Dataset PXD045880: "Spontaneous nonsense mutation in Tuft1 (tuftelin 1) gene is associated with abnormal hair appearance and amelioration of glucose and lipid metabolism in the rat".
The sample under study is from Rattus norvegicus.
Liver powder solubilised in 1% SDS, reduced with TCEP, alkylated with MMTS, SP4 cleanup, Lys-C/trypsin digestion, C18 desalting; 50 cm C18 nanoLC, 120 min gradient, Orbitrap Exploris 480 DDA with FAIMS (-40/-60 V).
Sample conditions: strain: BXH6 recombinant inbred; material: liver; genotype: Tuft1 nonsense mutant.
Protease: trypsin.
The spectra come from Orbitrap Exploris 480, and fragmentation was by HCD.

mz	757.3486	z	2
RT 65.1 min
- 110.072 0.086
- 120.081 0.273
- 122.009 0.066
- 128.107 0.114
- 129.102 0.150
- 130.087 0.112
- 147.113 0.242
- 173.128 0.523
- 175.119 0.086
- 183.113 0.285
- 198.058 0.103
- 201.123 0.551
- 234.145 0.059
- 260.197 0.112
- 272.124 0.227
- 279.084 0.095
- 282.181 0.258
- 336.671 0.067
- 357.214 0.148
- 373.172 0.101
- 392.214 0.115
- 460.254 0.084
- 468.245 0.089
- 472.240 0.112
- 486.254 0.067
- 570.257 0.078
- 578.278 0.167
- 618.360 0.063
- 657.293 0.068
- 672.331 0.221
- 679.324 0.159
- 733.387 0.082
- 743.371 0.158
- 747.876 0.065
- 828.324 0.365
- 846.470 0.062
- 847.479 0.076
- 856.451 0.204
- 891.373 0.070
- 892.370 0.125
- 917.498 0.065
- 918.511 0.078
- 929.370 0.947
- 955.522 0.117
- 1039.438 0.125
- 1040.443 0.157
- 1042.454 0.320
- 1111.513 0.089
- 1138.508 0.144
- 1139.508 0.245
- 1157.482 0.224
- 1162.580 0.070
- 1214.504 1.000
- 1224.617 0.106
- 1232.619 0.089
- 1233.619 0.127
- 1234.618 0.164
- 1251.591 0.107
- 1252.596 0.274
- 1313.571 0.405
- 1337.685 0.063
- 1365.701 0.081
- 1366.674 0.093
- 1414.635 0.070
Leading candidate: VTVGDITC[+45.9877]TGEGTSK
ID confidence: near certain, 99%
Mods: methylthio (MMTS) blocking on C8; Molecular formula: C60H104N16O25S2; Explained intensity: 58%; Protein: Interferon-inducible double-stranded RNA-dependent protein kinase activator A (Prkra, Q4V8C7); Observed mass: 1512.683 Da
Fragment annotation:
- 110.072 0.086 "none"
- 120.081 0.273 "none"
- 122.009 0.066 "none"
- 128.107 0.114 "none"
- 129.102 0.150 "y1-H2O+"
- 130.087 0.112 "y1-NH3+"
- 147.113 0.242 "y1+"
- 173.128 0.523 "a2+"
- 175.119 0.086 "none"
- 183.113 0.285 "b2-H2O+"
- 198.058 0.103 "none"
- 201.123 0.551 "b2+"
- 234.145 0.059 "y2+"
- 260.197 0.112 "none"
- 272.124 0.227 "int. VGD"
- 279.084 0.095 "none"
- 282.181 0.258 "b3-H2O+"
- 336.671 0.067 "none"
- 357.214 0.148 "b4+"
- 373.172 0.101 "int. TVGD"
- 392.214 0.115 "y4+"
- 460.254 0.084 "none"
- 468.245 0.089 "none"
- 472.240 0.112 "b5+"
- 486.254 0.067 "none"
- 570.257 0.078 "none"
- 578.278 0.167 "y6+"
- 618.360 0.063 "none"
- 657.293 0.068 "y13++"
- 672.331 0.221 "none"
- 679.324 0.159 "y7+"
- 733.387 0.082 "none"
- 743.371 0.158 "none"
- 747.876 0.065 "none"
- 828.324 0.365 "y8+"
- 846.470 0.062 "none"
- 847.479 0.076 "none"
- 856.451 0.204 "none"
- 891.373 0.070 "none"
- 892.370 0.125 "none"
- 917.498 0.065 "none"
- 918.511 0.078 "none"
- 929.370 0.947 "y9+"
- 955.522 0.117 "none"
- 1039.438 0.125 "none"
- 1040.443 0.157 "none"
- 1042.454 0.320 "y10+"
- 1111.513 0.089 "none"
- 1138.508 0.144 "none"
- 1139.508 0.245 "none"
- 1157.482 0.224 "y11+"
- 1162.580 0.070 "none"
- 1214.504 1.000 "y12+"
- 1224.617 0.106 "none"
- 1232.619 0.089 "none"
- 1233.619 0.127 "none"
- 1234.618 0.164 "none"
- 1251.591 0.107 "none"
- 1252.596 0.274 "none"
- 1313.571 0.405 "y13+"
- 1337.685 0.063 "none"
- 1365.701 0.081 "none"
- 1366.674 0.093 "none"
- 1414.635 0.070 "none"
Another precursor seems to contribute: M[+15.9949]MADEALDSGLVSR/2 at m/z 755.85, with y1+ 175.119, b2+ 279.084, y6+ 618.360, y7+ 733.387, y8+ 846.470, y12+ 1232.619